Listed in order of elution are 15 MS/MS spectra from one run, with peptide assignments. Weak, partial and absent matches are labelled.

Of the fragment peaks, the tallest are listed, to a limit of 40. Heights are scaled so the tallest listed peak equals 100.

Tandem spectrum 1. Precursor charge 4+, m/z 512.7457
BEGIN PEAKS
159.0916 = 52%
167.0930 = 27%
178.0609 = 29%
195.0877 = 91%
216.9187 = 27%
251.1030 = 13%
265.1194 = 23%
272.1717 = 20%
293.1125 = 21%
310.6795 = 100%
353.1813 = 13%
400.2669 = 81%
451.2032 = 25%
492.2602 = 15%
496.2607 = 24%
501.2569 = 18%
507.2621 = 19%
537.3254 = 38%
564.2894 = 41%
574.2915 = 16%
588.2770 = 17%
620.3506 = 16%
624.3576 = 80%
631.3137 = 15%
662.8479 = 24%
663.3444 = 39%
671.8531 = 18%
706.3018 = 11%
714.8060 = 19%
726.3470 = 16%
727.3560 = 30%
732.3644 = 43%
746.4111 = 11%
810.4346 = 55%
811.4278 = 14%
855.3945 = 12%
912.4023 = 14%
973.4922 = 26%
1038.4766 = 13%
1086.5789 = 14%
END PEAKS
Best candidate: KPNSGQNFHSDTDYRGPK
Estimated confidence: possible
What each peak is: 620.3506 (y5); 310.6795 (y5(2+)); 1038.4766 (y9); 588.2770 (y10(2+)); 726.3470 (b7); 714.8060 (b13(2+)); 855.3945 (b8-H2O); 706.3018 (b13-NH3(2+))
Probable co-eluting peptide: GHQQLYWSHPRK/3 at m/z 512.93, with 195.0877 (b2); 400.2669 (y3); 451.2032 (b4); 537.3254 (y4); 564.2894 (b5); 624.3576 (y5); 810.4346 (y6); 973.4922 (y7); 1086.5789 (y8)

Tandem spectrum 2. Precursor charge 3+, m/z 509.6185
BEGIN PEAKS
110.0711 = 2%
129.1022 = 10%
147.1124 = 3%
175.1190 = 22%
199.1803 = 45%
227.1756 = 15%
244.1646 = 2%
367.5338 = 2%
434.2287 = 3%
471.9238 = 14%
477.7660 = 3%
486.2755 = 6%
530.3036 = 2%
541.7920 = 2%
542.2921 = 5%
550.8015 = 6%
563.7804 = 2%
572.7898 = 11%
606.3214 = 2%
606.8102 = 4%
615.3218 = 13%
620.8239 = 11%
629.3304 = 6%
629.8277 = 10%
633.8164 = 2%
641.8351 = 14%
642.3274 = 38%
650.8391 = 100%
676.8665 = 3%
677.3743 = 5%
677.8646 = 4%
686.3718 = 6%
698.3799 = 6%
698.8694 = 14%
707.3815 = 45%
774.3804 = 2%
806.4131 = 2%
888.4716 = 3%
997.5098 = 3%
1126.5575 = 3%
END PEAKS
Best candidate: LLAEENQRLRER
Estimated confidence: confident
Chemical formula: C63H111N23O21
Matched intensity: 80%
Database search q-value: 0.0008
What each peak is: 175.1190 (y1); 486.2755 (y7(2+)); 550.8015 (y8(2+)); 615.3218 (y9(2+)); 650.8391 (y10(2+)); 434.2287 (y10(3+)); 707.3815 (y11(2+)); 471.9238 (y11(3+)); 227.1756 (b2); 676.8665 (b11(2+)); 477.7660 (y7-NH3(2+)); 541.7920 (y8-H2O(2+)); 542.2921 (y8-NH3(2+)); 606.3214 (y9-H2O(2+)); 606.8102 (y9-NH3(2+)); 641.8351 (y10-H2O(2+)); 642.3274 (y10-NH3(2+)); 698.3799 (y11-H2O(2+)); 698.8694 (y11-NH3(2+)); 199.1803 (a2)

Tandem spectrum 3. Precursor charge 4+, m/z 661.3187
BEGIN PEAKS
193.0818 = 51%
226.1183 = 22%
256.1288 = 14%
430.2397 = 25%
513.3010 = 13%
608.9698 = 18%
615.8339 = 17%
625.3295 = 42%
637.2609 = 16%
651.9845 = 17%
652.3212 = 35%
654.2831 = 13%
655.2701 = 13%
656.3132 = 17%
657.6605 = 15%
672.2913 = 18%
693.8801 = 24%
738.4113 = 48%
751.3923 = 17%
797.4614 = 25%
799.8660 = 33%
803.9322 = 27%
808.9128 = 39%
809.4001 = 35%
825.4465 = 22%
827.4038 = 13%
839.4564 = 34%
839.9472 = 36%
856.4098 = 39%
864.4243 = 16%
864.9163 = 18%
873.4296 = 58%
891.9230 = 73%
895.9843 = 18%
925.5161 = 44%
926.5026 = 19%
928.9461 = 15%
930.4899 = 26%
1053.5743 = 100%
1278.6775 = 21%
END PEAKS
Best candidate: EGKDQNPQEDDGVFIERGNRPNK
Estimated confidence: probable
Chemical formula: C109H172N36O41
Matched intensity: 23%
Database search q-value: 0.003
What each peak is: 615.8339 (y10(2+)); 693.8801 (y12(2+)); 751.3923 (y13(2+)); 808.9128 (y14(2+)); 873.4296 (y15(2+)); 657.6605 (y17(3+)); 672.2913 (b6); 864.4243 (y15-H2O(2+)); 864.9163 (y15-NH3(2+)); 928.9461 (y16-NH3(2+)); 654.2831 (b6-H2O); 655.2701 (b6-NH3)
Probable co-eluting peptide: ILQRSQAQQPQKEAALSS/3 at m/z 661.69, with 193.0818 (y2); 797.4614 (b7); 925.5161 (b8); 930.4899 (y9); 1053.5743 (b9); 1278.6775 (b11)

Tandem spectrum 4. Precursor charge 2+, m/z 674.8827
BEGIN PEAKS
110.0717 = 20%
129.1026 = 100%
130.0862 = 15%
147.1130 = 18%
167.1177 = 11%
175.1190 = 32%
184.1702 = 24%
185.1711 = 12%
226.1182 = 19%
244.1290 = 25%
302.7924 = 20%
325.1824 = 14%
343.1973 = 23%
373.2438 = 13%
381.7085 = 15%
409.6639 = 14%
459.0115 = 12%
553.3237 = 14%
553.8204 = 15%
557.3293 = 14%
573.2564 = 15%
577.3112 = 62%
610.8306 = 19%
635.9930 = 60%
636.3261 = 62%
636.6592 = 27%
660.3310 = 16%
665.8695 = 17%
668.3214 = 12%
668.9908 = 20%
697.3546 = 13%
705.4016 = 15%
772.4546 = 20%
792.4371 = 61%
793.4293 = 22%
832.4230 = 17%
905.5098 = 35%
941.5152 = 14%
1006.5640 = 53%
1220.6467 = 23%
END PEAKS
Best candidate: KDVTLSKPSFAR
Estimated confidence: confident
Chemical formula: C60H101N17O18
Matched intensity: 45%
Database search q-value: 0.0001
What each peak is: 175.1190 (y1); 577.3112 (y5); 705.4016 (y6); 792.4371 (y7); 905.5098 (y8); 1006.5640 (y9); 553.3237 (y10(2+)); 1220.6467 (y11); 610.8306 (y11(2+)); 244.1290 (b2); 343.1973 (b3); 557.3293 (b5); 772.4546 (b7); 226.1182 (b2-H2O); 325.1824 (b3-H2O); 665.8695 (precursor-H2O(2+)); 553.8204 (y10(2+) 13C)

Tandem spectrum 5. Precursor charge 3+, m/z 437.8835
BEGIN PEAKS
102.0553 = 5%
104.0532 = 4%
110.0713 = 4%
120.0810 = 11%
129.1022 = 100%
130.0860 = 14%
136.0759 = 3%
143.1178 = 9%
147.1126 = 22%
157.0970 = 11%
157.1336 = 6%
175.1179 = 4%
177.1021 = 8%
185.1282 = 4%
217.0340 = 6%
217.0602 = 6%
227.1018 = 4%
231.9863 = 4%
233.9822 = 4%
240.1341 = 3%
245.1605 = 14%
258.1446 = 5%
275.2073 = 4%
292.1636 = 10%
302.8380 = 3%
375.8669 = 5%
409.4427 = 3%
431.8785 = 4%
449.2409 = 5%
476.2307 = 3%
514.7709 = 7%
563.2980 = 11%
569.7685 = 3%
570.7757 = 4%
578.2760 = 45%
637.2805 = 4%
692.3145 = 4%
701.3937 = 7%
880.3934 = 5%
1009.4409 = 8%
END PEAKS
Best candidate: GVGFARMESTEK
Estimated confidence: probable
Chemical formula: C55H90N16O19S
Matched intensity: 58%
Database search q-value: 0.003
What each peak is: 147.1126 (y1); 476.2307 (y8(2+)); 578.2760 (y10(2+)); 157.0970 (b2); 130.0860 (y1-NH3); 258.1446 (y2-H2O); 569.7685 (y10-NH3(2+)); 129.1022 (a2); 431.8785 (precursor-H2O(3+)); 102.0553 (Imm-E); 104.0532 (Imm-M); 120.0810 (Imm-F)

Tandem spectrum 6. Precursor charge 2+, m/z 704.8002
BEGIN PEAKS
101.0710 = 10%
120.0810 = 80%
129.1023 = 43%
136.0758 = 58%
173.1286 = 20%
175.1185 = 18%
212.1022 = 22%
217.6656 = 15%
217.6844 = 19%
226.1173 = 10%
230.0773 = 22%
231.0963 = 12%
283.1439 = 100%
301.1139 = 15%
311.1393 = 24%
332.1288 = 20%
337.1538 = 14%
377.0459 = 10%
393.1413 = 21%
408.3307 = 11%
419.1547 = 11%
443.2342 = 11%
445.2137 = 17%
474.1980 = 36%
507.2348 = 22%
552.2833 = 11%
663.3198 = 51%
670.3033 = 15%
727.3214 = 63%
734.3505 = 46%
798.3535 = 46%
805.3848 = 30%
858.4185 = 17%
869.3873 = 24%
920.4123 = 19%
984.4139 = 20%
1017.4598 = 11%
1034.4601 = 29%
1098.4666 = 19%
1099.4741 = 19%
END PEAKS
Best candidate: FYNDAAGYAM[+15.9949]NR
Estimated confidence: confident
Chemical formula: C61H85N17O20S
Matched intensity: 62%
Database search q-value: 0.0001
What each peak is: 175.1185 (y1); 507.2348 (y4); 670.3033 (y5); 727.3214 (y6); 798.3535 (y7); 869.3873 (y8); 984.4139 (y9); 1098.4666 (y10); 311.1393 (b2); 443.2342 (y4-CH4SO); 663.3198 (y6-CH4SO); 1034.4601 (y10-CH4SO); 283.1439 (a2); 230.0773 (ND internal); 301.1139 (NDA internal); 393.1413 (YND internal); 120.0810 (Imm-F); 136.0758 (Imm-Y); 1099.4741 (y10 13C)

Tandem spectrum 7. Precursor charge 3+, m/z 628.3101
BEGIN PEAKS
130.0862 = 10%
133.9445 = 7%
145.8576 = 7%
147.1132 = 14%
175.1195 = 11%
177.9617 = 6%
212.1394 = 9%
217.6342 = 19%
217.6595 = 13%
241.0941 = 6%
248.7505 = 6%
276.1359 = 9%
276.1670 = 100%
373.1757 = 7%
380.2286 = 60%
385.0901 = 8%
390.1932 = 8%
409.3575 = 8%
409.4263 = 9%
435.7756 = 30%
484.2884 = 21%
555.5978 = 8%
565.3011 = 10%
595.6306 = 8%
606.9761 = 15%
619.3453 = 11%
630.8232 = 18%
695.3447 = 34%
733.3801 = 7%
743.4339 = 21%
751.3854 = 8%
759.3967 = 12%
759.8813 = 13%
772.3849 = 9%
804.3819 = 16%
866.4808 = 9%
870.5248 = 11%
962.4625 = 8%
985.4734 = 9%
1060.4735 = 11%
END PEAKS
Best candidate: FAM[+15.9949]KEMGTPDVRIDTR
Estimated confidence: probable
Chemical formula: C79H131N23O26S2
Matched intensity: 52%
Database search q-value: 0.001
What each peak is: 175.1195 (y1); 276.1670 (y2); 380.2286 (y6(2+)); 565.3011 (y10(2+)); 630.8232 (y11(2+)); 695.3447 (y12(2+)); 759.3967 (y13(2+)); 804.3819 (b14(2+)); 1060.4735 (b10-CH4SO); 606.9761 (precursor-CH4SO(3+)); 276.1359 (M[+15.9949]K internal); 484.2884 (DVRI internal)

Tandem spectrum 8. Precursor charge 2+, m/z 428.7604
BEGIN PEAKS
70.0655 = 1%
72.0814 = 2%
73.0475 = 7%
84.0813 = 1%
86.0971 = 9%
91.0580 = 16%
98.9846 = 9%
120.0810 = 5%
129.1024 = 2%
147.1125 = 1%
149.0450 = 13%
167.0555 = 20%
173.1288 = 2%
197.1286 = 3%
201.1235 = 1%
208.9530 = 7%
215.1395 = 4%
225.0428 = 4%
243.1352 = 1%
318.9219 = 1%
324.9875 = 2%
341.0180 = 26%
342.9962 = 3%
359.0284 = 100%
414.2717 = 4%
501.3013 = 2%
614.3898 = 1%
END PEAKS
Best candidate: ELLSPGIK
Estimated confidence: probable
Chemical formula: C39H69N9O12
Matched intensity: 11%
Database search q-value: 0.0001
What each peak is: 147.1125 (y1); 414.2717 (y4); 501.3013 (y5); 614.3898 (y6); 243.1352 (b2); 129.1024 (y1-H2O); 215.1395 (a2); 70.0655 (Imm-P); 84.0813 (Imm-K-NH3); 86.0971 (Imm-L/I)

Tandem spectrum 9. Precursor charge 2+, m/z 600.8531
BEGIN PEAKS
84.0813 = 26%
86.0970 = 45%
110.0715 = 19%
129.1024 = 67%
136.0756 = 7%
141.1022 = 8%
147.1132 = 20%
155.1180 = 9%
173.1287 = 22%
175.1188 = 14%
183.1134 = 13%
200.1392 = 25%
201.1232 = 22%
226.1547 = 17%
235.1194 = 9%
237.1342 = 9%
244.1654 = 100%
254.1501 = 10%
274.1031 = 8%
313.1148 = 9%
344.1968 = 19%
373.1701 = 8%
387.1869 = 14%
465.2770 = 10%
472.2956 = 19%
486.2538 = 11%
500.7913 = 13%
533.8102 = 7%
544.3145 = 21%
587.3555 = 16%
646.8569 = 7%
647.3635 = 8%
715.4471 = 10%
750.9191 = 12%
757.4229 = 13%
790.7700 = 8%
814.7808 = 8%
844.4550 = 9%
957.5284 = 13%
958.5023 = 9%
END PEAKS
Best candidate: LSADVKPFVPK
Estimated confidence: confident
Chemical formula: C57H93N13O15
Matched intensity: 70%
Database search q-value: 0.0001
What each peak is: 147.1132 (y1); 244.1654 (y2); 587.3555 (y5); 715.4471 (y6); 465.2770 (y8(2+)); 500.7913 (y9(2+)); 544.3145 (y10(2+)); 201.1232 (b2); 387.1869 (b4); 486.2538 (b5); 957.5284 (b9); 129.1024 (y1-H2O); 226.1547 (y2-H2O); 183.1134 (b2-H2O); 254.1501 (b3-H2O); 173.1287 (a2); 274.1031 (SAD internal); 344.1968 (PFV internal); 373.1701 (SADV internal); 84.0813 (Imm-K-NH3); 86.0970 (Imm-L/I)

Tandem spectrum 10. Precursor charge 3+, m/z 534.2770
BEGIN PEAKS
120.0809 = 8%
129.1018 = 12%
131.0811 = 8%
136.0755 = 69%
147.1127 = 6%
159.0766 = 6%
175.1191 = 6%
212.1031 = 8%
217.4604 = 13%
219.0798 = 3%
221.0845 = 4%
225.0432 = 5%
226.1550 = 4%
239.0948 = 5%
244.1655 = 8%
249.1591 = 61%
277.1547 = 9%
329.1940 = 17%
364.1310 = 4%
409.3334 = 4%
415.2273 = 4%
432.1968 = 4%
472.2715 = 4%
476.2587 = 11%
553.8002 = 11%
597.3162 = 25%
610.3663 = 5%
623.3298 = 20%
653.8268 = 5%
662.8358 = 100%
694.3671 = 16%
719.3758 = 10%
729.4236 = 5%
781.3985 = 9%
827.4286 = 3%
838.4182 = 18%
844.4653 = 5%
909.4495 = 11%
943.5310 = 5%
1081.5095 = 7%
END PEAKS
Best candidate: YIMSYVSRVSGGGPK
Estimated confidence: confident
Chemical formula: C71H113N19O21S
Matched intensity: 66%
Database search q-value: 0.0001
What each peak is: 147.1127 (y1); 244.1655 (y2); 415.2273 (y5); 844.4653 (y9); 943.5310 (y10); 472.2715 (y10(2+)); 553.8002 (y11(2+)); 597.3162 (y12(2+)); 662.8358 (y13(2+)); 719.3758 (y14(2+)); 277.1547 (b2); 129.1018 (y1-H2O); 226.1550 (y2-H2O); 827.4286 (y9-NH3); 653.8268 (y13-H2O(2+)); 249.1591 (a2); 212.1031 (GGP internal); 219.0798 (MS internal); 136.0755 (Imm-Y)

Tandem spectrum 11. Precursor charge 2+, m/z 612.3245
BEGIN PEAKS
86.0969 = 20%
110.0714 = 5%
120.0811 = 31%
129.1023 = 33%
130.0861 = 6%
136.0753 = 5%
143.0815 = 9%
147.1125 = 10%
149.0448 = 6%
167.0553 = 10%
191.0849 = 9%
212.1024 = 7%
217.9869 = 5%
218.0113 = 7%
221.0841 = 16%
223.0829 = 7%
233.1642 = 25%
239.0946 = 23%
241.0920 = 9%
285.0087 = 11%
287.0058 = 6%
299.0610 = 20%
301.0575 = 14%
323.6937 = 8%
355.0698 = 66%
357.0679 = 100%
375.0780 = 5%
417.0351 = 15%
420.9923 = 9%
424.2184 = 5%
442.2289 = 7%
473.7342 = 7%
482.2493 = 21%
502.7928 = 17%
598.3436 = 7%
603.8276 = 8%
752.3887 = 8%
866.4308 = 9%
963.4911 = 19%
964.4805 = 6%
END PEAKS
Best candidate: FLPNSQLNYK
Estimated confidence: confident
Chemical formula: C57H86N14O16
Matched intensity: 33%
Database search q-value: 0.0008
What each peak is: 147.1125 (y1); 424.2184 (y3); 752.3887 (y6); 866.4308 (y7); 963.4911 (y8); 482.2493 (y8(2+)); 129.1023 (y1-H2O); 130.0861 (y1-NH3); 473.7342 (y8-NH3(2+)); 233.1642 (a2); 86.0969 (Imm-L/I); 120.0811 (Imm-F); 136.0753 (Imm-Y)

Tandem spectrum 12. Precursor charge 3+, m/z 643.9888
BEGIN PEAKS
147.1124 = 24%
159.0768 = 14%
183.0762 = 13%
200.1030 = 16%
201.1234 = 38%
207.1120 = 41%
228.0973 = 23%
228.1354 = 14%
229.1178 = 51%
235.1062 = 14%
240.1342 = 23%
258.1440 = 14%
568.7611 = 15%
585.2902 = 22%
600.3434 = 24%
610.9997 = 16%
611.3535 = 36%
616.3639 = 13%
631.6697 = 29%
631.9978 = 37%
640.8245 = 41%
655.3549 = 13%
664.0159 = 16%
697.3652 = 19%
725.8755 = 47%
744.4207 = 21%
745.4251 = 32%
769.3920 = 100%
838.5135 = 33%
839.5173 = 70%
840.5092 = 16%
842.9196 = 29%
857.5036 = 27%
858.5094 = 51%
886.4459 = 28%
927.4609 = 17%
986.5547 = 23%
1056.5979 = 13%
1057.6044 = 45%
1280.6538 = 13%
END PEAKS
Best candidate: ASSFSGISVLTRGDSSGSSK
Estimated confidence: probable
Chemical formula: C79H132N24O32
Matched intensity: 32%
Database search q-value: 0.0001
What each peak is: 147.1124 (y1); 640.8245 (y13(2+)); 697.3652 (y14(2+)); 725.8755 (y15(2+)); 769.3920 (y16(2+)); 842.9196 (y17(2+)); 886.4459 (y18(2+)); 159.0768 (b2); 228.0973 (b3-H2O); 240.1342 (SGI-H2O internal); 258.1440 (SGI internal)

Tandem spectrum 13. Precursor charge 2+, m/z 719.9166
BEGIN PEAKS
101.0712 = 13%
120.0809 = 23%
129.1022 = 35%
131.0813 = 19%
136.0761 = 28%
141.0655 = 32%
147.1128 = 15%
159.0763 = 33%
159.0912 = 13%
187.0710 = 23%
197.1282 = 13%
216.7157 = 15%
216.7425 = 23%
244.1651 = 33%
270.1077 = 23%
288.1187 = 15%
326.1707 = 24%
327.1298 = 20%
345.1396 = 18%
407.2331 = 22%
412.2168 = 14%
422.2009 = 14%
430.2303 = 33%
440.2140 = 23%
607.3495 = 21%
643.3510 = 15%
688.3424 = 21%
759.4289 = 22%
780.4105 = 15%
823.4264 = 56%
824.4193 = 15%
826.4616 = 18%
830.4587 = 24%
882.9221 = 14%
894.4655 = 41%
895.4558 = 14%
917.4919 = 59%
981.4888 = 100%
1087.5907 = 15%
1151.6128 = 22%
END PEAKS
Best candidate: ADQKAVDLQILPK
Estimated confidence: probable
Chemical formula: C64H111N17O20
Matched intensity: 24%
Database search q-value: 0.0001
What each peak is: 147.1128 (y1); 244.1651 (y2); 187.0710 (b2); 129.1022 (y1-H2O); 823.4264 (b8-H2O); 824.4193 (b8-NH3); 412.2168 (b8-H2O(2+)); 159.0763 (a2); 101.0712 (Imm-Q)
Probable co-eluting peptide: GTEGLSASESLM[+15.9949]LK/2 at m/z 719.86, with 288.1187 (b3); 345.1396 (b4); 407.2331 (y3); 607.3495 (y5); 894.4655 (y8); 981.4888 (y9)

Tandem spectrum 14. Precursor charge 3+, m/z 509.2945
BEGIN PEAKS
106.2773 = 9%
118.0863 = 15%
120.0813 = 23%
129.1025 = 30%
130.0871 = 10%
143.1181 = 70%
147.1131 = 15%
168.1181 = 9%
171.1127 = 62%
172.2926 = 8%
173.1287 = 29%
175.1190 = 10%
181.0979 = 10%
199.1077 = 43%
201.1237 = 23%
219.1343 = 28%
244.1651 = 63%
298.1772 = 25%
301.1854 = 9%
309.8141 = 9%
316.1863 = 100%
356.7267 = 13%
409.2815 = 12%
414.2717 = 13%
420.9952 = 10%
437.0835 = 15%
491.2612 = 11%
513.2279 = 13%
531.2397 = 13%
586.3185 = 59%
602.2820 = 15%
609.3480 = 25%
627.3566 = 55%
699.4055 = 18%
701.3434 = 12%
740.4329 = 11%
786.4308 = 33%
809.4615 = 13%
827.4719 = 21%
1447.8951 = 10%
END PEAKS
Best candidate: AGGRALTISIGDGLPK
Estimated confidence: probable
Chemical formula: C66H116N20O21
Matched intensity: 38%
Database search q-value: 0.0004
What each peak is: 147.1131 (y1); 244.1651 (y2); 414.2717 (y4); 586.3185 (y6); 699.4055 (y7); 786.4308 (y8); 627.3566 (b7); 740.4329 (b8); 827.4719 (b9); 129.1025 (y1-H2O); 130.0871 (y1-NH3); 609.3480 (b7-H2O); 809.4615 (b9-H2O)

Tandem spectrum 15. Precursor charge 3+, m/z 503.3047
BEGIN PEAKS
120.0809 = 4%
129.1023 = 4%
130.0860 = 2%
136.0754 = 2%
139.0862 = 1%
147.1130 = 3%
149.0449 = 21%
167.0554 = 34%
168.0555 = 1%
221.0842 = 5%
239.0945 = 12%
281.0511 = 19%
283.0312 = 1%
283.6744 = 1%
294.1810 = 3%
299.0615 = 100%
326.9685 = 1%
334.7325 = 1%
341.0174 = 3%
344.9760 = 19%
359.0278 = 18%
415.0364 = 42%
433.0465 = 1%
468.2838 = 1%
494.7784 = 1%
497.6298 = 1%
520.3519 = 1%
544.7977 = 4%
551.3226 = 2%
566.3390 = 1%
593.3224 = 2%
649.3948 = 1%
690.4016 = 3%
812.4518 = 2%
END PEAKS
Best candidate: KNRIAIYELLFK
Estimated confidence: probable
Chemical formula: C72H118N18O17
Matched intensity: 9%
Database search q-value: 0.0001
What each peak is: 147.1130 (y1); 294.1810 (y2); 520.3519 (y4); 649.3948 (y5); 812.4518 (y6); 690.4016 (y11(2+)); 494.7784 (b8(2+)); 551.3226 (b9(2+)); 129.1023 (y1-H2O); 130.0860 (y1-NH3); 566.3390 (b5-NH3); 283.6744 (b5-NH3(2+)); 497.6298 (precursor-NH3(3+)); 120.0809 (Imm-F); 136.0754 (Imm-Y)

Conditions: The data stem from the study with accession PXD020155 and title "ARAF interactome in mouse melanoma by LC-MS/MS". The sample analysed here came from Mus musculus. NP40 lysis; anti-ARAF immunoprecipitation with protein-A magnetic beads; on-bead trypsin/LysC digestion; C18 StageTip desalting; nanoLC on a 50 cm C18 column; Q Exactive HF-X, data-dependent top-20 HCD, label-free. Proteolysis was carried out with trypsin. Instrument = Q Exactive HF-X; fragmentation = HCD.